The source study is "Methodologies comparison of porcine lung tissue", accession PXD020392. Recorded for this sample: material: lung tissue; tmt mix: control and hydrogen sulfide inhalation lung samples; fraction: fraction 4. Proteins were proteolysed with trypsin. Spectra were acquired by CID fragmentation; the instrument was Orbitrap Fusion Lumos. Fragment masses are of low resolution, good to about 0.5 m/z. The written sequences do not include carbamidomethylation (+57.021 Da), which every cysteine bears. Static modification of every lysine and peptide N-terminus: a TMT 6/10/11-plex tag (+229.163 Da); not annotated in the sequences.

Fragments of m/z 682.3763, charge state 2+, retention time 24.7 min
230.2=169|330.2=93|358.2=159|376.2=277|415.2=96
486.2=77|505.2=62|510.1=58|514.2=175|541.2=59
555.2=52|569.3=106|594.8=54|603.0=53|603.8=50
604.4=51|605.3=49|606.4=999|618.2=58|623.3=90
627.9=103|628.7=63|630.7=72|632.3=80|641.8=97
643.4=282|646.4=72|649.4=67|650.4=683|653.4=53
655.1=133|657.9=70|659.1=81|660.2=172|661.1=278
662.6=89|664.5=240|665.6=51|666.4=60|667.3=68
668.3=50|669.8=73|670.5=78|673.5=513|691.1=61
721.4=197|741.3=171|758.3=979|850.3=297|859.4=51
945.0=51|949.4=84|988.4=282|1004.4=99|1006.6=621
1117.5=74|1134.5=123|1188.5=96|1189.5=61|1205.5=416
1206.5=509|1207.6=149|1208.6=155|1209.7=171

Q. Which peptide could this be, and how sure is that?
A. QGVEDTEK (confidence 0.99)

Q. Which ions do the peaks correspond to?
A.
330.2 a1
358.2 b1
376.2 y1
415.2 b2
486.2 a3
505.2 y2
514.2 b3
606.4 y3
643.4 b4
673.5 p-H2O^2
721.4 y4
741.3 b5-NH3
758.3 b5
850.3 y5
859.4 b6
949.4 y6
988.4 b7
1006.6 y7